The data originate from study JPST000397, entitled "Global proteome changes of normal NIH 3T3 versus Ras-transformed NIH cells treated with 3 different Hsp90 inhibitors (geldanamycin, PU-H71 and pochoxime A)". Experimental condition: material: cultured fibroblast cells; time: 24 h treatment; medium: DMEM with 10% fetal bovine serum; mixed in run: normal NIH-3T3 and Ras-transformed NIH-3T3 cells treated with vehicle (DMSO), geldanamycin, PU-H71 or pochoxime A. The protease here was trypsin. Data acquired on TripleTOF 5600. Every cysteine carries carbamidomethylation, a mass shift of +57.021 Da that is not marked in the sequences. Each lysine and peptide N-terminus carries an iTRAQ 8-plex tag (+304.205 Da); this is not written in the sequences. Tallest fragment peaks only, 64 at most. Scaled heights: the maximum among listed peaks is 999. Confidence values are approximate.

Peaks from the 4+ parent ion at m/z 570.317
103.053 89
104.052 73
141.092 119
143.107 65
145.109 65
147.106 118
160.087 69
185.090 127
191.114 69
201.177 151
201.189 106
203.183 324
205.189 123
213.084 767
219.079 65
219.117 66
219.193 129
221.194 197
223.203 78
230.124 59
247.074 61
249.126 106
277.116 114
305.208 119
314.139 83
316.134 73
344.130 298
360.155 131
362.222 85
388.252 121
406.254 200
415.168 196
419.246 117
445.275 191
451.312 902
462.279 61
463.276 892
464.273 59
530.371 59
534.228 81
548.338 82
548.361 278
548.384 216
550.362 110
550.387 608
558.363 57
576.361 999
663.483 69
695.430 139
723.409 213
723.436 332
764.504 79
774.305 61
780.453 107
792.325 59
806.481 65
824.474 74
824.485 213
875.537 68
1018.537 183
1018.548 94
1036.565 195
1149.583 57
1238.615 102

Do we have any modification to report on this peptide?
The answer is no.

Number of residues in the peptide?
15 residues in total.

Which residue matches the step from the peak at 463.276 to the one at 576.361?
The spacing of 113.085 matches leucine or isoleucine (L/I), whose residue mass is 113.084.

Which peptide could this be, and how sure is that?
TGLFTPDMAFETIVK [near certain]

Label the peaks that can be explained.
104.05: Imm-M, 185.09: internal PD-CO, 213.08: internal PD, 219.08: internal DM-CO, 247.07: internal DM, 277.12: internal FE, 305.21: whole tag, 406.25: b(1), 445.28: b(2)-H2O, 451.31: y(1), 463.28: b(2), 548.36: a(3), 550.39: y(2), 558.36: b(3)-H2O, 576.36: b(3), 663.48: y(3), 695.43: a(4), 723.44: b(4), 764.50: y(4), 806.48: b(5)-H2O, 824.49: b(5), 875.54: y(5)-H2O, 1018.55: b(7)-H2O, 1036.57: b(7), 1149.58: b(8)-H2O, 1238.62: b(9)